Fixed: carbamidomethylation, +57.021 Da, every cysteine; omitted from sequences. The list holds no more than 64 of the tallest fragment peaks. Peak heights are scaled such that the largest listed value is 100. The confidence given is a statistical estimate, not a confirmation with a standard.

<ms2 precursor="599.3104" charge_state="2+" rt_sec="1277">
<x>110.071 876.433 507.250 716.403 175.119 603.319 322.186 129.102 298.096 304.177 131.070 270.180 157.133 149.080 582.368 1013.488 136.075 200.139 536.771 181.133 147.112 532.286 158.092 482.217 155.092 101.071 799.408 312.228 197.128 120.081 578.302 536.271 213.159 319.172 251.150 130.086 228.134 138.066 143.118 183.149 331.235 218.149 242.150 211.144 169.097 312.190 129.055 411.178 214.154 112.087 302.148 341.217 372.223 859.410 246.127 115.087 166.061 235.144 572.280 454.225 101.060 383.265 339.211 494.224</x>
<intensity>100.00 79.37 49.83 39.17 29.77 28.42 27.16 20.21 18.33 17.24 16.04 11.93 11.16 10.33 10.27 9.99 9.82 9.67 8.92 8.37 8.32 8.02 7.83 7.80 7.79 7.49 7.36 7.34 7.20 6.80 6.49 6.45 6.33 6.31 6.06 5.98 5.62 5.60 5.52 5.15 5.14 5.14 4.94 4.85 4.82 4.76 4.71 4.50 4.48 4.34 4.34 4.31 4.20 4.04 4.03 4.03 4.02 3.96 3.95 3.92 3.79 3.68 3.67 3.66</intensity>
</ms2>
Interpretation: ALHCIANVGSR (prob. 99%)
Formula: C49H84N18O15S
Monoisotopic mass: 1196.6084 Da
Error: -1.8 ppm
Share of listed intensity explained: 62%
Source protein: AP-2 complex subunit alpha-1 (AP2A1, O95782)
Position in protein: 131-141
Measured neutral mass: 1196.606 Da
Ion assignments: y1 (175.119), y3 (319.172), y5 (532.286), y6 (603.319), y7 (716.403), y8 (876.433), y9 (1013.488), y9 2+ (507.250), b3 (322.186), b4 (482.217), y1-NH3 (158.092), y3-NH3 (302.148), y8-NH3 (859.410), b3-H2O (304.177), a2 (157.133), a4 (454.225), int(LH) (251.150), int(HC) (298.096), int(LHC) (411.178), immonium H (110.071), immonium R-NH3 (112.087)

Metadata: Organism of origin: Homo sapiens. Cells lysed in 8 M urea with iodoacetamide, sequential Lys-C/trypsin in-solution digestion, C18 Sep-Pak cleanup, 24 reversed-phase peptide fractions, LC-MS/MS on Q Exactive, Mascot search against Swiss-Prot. Sample conditions: run type: fraction series; strain: MHCC97H; material: cells; health: hepatocellular carcinoma; method: Q Exactive, data-dependent LC-MS/MS. Fragmentation | HCD.